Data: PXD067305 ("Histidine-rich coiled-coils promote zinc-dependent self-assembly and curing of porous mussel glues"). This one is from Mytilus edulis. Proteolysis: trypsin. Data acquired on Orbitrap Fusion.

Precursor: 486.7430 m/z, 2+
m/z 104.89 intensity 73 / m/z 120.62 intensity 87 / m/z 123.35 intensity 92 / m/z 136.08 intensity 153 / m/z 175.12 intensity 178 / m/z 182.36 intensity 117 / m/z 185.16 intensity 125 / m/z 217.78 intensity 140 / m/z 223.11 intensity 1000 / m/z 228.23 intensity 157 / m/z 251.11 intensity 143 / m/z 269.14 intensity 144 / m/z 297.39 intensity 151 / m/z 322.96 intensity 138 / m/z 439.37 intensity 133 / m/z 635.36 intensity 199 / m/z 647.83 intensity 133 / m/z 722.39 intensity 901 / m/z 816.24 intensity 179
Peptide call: SYSAELFR, strong
Modifications: none
Formula: C44H65N11O14
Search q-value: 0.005
Order not fixed by the main ion series: S1-Y2, A4-F7
Assignments: 223.11 a2; 722.39 y6; 635.36 y5; 175.12 y1; 136.08 Imm-Y; 251.11 b2